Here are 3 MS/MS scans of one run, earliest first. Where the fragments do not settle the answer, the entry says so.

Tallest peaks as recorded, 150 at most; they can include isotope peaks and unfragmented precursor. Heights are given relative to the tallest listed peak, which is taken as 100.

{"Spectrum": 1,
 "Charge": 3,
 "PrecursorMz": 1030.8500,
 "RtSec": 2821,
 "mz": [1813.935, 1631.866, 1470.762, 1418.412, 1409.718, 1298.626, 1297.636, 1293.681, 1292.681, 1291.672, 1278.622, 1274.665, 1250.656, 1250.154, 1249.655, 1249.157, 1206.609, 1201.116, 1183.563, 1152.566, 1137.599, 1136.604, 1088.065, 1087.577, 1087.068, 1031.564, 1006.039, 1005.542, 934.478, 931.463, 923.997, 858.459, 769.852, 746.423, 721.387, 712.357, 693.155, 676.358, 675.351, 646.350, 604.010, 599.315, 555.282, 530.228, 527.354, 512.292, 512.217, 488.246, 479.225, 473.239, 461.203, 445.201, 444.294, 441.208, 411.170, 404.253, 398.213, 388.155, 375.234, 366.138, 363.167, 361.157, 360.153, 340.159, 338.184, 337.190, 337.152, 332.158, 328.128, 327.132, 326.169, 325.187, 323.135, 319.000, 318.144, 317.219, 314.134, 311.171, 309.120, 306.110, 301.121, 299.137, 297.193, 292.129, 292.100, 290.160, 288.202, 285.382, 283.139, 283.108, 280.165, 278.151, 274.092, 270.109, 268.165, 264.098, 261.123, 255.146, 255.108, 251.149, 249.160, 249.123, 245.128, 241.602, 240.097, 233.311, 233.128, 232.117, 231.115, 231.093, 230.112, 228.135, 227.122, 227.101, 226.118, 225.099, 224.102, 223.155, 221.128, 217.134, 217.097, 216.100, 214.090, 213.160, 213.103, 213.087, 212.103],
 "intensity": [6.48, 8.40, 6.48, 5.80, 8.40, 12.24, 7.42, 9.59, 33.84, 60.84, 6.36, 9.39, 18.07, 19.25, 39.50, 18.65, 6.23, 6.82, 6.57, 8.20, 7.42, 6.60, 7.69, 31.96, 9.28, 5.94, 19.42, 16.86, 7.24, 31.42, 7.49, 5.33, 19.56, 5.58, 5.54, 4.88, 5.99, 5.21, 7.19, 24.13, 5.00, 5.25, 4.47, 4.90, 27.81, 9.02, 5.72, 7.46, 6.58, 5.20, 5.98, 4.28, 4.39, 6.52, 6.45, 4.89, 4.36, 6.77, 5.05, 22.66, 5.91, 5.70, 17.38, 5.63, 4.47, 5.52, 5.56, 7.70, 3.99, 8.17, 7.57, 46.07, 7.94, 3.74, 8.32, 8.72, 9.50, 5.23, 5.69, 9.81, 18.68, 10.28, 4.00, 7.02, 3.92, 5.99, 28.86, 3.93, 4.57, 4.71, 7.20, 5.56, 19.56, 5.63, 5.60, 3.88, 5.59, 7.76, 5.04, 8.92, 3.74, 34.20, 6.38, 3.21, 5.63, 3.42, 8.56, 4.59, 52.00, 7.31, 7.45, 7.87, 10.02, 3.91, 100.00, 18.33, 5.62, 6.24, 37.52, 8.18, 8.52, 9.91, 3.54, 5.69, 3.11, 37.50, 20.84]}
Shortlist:
  FTETNPQ[Deamidated]VYYQASLRPYGVTVYHSLR | medium
  FTETN[Deamidated]PQVYYQASLRPYGVTVYHSLR | very low
From protein: Low-density lipoprotein receptor-related protein 2 (LRP2, P98164)
Residues: 630-655
Organism: Homo sapiens
Peak annotations (top candidate): [(288.202, "y2"), (375.234, "y3"), (512.292, "y4"), (675.351, "y5"), (338.184, "y5^2"), (1291.672, "y11"), (646.350, "y11^2"), (923.997, "y16^2"), (1005.542, "y17^2"), (1087.068, "y18^2"), (1136.604, "y19^2"), (1201.116, "y20^2"), (1249.655, "y21^2"), (249.123, "b2"), (858.459, "y7-NH3"), (1274.665, "y11-NH3"), (1297.636, "y22-H2O^2"), (231.115, "b2-H2O"), (360.153, "b3-H2O"), (461.203, "b4-H2O"), (221.128, "a2"), (318.144, "int PYG"), (326.169, "int PQ[Deamidated]V"), (363.167, "int YQA"), (232.117, "b2-H2O+i"), (361.157, "b3-H2O+i"), (676.358, "y5+i"), (1006.039, "y17^2+i"), (1250.154, "y21^2+i"), (1250.656, "y21^2+2i"), (1292.681, "y11+i"), (1293.681, "y11+2i")]

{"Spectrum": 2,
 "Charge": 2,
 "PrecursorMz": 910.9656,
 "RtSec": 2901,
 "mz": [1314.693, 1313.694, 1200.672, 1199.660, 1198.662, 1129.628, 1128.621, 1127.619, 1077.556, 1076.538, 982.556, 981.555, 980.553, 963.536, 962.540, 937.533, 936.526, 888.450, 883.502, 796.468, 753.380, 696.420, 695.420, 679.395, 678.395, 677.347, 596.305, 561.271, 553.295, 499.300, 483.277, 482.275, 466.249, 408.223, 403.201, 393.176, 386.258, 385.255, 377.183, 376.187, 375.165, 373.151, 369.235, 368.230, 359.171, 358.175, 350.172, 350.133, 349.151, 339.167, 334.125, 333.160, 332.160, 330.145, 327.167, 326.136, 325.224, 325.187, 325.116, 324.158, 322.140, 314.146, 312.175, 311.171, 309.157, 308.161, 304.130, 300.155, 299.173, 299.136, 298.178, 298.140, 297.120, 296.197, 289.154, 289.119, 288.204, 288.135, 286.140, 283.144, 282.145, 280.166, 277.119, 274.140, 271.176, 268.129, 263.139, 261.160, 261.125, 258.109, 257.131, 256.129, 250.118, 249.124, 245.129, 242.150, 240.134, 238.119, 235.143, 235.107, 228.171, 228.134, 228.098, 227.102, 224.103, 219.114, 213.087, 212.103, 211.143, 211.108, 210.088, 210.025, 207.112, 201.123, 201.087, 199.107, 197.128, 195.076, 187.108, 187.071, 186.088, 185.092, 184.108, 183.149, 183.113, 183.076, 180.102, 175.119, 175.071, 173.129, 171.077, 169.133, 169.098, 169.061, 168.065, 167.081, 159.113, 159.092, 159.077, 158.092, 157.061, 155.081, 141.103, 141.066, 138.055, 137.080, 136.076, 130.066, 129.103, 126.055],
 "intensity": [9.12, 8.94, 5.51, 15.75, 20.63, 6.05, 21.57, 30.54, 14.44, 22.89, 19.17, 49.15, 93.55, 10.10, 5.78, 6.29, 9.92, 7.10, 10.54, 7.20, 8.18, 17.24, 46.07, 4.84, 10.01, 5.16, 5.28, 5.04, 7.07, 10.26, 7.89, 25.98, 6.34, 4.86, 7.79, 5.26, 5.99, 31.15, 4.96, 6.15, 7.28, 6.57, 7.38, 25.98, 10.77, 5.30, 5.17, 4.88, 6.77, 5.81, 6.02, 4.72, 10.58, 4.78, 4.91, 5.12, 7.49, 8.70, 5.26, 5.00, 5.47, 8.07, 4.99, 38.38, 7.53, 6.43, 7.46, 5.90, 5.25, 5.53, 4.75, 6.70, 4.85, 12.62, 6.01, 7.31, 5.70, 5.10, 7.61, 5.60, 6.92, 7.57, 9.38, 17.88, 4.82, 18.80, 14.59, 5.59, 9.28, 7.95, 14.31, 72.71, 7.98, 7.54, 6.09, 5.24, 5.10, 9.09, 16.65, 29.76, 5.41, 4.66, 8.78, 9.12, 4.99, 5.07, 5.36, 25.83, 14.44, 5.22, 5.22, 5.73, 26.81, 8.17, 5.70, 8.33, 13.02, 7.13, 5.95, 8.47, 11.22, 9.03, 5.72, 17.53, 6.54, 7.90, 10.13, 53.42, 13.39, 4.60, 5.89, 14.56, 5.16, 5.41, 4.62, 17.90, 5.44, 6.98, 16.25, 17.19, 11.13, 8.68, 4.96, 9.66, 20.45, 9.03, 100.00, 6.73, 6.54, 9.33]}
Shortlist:
  SSVYAN[Deamidated]AFPSTPVNPLR | high
Error: +3.4 ppm
From protein: Maltase-glucoamylase (MGAM, O43451)
Residues: 1023-1039
Organism: Homo sapiens
Order not fixed by the main ion series: Y4-A5, P12-V13
Peak annotations: [(175.119, "y1"), (288.204, "y2"), (385.255, "y3"), (499.300, "y4"), (695.420, "y6"), (796.468, "y7"), (883.502, "y8"), (980.553, "y9"), (1127.619, "y10"), (1198.662, "y11"), (1313.694, "y12"), (175.071, "b2"), (274.140, "b3"), (158.092, "y1-NH3"), (271.176, "y2-NH3"), (368.230, "y3-NH3"), (482.275, "y4-NH3"), (678.395, "y6-NH3"), (962.540, "y9-H2O"), (963.536, "y9-NH3"), (157.061, "b2-H2O"), (256.129, "b3-H2O"), (159.077, "int AN[Deamidated]-CO"), (159.113, "int SV-CO"), (167.081, "int PS-H2O"), (169.098, "int SV-H2O"), (169.133, "int PV-CO"), (183.149, "int PL-CO"), (184.108, "int NP-CO"), (185.092, "int PS"), (187.071, "int AN[Deamidated]"), (187.108, "int SV"), (197.128, "int PV"), (199.107, "int TP"), (207.112, "int YA-CO"), (211.143, "int PL"), (212.103, "int NP"), (219.114, "int AF"), (235.107, "int YA"), (235.143, "int VY-CO"), (245.129, "int FP"), (258.109, "int AN[Deamidated]A"), (263.139, "int VY"), (268.129, "int PST-H2O"), (280.166, "int TPV-H2O"), (286.140, "int PST"), (298.178, "int TPV"), (311.171, "int PVN"), (325.187, "int NPL"), (332.160, "int FPS"), (350.133, "int YAN[Deamidated]"), (350.172, "int SVY"), (408.223, "int PVNP"), (596.305, "int PSTPVN"), (136.076, "imm(Y)"), (137.080, "imm(Y)+i"), (257.131, "b3-H2O+i"), (312.175, "int PVN+i"), (333.160, "int FPS+i"), (369.235, "y3-NH3+i"), (386.258, "y3+i"), (483.277, "y4-NH3+i"), (679.395, "y6-NH3+i"), (696.420, "y6+i"), (981.555, "y9+i"), (982.556, "y9+2i"), (1128.621, "y10+i"), (1129.628, "y10+2i"), (1199.660, "y11+i"), (1200.672, "y11+2i"), (1314.693, "y12+i")]

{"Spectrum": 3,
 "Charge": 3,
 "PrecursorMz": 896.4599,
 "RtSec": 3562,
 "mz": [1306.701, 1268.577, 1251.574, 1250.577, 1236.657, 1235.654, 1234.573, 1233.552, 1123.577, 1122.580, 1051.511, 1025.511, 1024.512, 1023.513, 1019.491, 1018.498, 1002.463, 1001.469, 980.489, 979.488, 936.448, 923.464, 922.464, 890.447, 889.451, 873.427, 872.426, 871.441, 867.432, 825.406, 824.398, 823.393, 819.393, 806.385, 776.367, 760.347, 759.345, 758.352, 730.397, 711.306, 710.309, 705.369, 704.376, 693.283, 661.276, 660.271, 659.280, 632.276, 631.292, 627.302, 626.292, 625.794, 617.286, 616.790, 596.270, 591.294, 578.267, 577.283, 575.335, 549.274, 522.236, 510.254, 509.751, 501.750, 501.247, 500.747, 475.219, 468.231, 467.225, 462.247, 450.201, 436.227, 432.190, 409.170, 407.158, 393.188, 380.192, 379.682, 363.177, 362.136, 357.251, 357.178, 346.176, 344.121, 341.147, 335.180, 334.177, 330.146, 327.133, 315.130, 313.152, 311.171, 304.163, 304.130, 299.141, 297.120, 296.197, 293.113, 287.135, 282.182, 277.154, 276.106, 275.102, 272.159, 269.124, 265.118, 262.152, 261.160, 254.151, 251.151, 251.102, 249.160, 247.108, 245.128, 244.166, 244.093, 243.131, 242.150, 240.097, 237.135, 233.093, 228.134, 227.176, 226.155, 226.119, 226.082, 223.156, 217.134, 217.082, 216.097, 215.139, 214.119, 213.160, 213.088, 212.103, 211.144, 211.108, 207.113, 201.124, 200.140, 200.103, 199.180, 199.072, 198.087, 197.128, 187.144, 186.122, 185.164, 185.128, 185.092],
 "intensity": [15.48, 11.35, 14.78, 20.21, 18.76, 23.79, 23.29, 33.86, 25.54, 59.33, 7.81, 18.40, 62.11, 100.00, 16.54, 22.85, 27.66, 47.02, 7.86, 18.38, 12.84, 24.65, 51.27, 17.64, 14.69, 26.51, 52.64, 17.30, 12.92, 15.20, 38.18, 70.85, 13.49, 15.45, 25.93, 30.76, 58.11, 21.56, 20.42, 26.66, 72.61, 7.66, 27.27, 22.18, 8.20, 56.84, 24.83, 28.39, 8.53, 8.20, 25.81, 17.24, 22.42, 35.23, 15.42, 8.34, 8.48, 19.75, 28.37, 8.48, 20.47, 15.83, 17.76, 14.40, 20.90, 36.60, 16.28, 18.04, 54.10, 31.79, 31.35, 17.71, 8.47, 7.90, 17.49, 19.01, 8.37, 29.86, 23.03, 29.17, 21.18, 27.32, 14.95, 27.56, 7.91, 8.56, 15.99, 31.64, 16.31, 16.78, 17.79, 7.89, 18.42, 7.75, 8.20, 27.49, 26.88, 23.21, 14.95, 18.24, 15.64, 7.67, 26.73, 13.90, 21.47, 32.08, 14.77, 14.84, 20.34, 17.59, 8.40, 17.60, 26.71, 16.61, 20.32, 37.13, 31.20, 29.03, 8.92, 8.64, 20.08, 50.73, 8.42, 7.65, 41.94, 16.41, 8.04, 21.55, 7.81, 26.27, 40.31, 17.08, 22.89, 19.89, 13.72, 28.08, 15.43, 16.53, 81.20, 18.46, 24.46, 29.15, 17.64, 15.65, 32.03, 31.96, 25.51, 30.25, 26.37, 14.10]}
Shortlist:
  QADPQHVIEYSLALVTVLNEYER | high
Error: -0.9 ppm
From protein: Polycystin-1 (PKD1, P98161)
Residues: 2602-2624
Organism: Homo sapiens
Order not fixed by the main ion series: Q1-A2, P4-V7, Y10-S11, E22-R23
Peak annotations: [(304.163, "y2"), (467.225, "y3"), (596.270, "y4"), (710.309, "y5"), (823.393, "y6"), (922.464, "y7"), (1023.513, "y8"), (1122.580, "y9"), (1235.654, "y10"), (1306.701, "y11"), (200.103, "b2"), (315.130, "b3"), (776.367, "b7"), (889.451, "b8"), (1018.498, "b9"), (509.751, "b9^2"), (1268.577, "b11"), (450.201, "y3-NH3"), (693.283, "y5-NH3"), (297.120, "b3-H2O"), (522.236, "b5-H2O"), (660.271, "b6-NH3"), (330.146, "b6-H2O^2"), (758.352, "b7-H2O"), (759.345, "b7-NH3"), (379.682, "b7-H2O^2"), (871.441, "b8-H2O"), (872.426, "b8-NH3"), (436.227, "b8-H2O^2"), (1001.469, "b9-NH3"), (500.747, "b9-H2O^2"), (1250.577, "b11-H2O"), (625.794, "b11-H2O^2"), (626.292, "b11-NH3^2"), (287.135, "a3"), (890.447, "parent-H2O^3"), (185.092, "int DP-CO"), (185.128, "int LA"), (185.164, "int VI-CO"), (200.140, "int LN-CO"), (201.124, "int SL"), (213.088, "int DP"), (213.160, "int VI"), (216.097, "int NE-CO"), (226.082, "int NE-H2O"), (226.119, "int PQ"), (228.134, "int LN"), (233.093, "int YS-H2O"), (237.135, "int HV"), (244.093, "int NE"), (251.102, "int YS"), (254.151, "int SLA-H2O"), (265.118, "int EY-CO"), (272.159, "int SLA"), (275.102, "int EY-H2O"), (293.113, "int EY"), (341.147, "int DPQ"), (357.178, "int LNE"), (363.177, "int PQH"), (407.158, "int NEY"), (462.247, "int PQHV"), (575.335, "int PQHVI"), (704.376, "int PQHVIE"), (276.106, "int EY-H2O+i"), (468.231, "y3+i"), (501.247, "b9-H2O^2+i"), (501.750, "b9-H2O^2+2i"), (510.254, "b9^2+i"), (661.276, "b6-NH3+i"), (711.306, "y5+i"), (760.347, "b7-NH3+i"), (824.398, "y6+i"), (825.406, "y6+2i"), (873.427, "b8-NH3+i"), (923.464, "y7+i"), (1024.512, "y8+i"), (1025.511, "y8+2i"), (1123.577, "y9+i"), (1236.657, "y10+i"), (1251.574, "b11-H2O+i")]

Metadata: Species sampled: Homo sapiens. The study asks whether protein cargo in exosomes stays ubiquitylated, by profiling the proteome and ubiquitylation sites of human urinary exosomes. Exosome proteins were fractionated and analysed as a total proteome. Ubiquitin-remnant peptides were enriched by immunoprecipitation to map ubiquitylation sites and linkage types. Conditions of this sample: material: urinary exosomes. Digestion was done with trypsin. Dissociation method: HCD.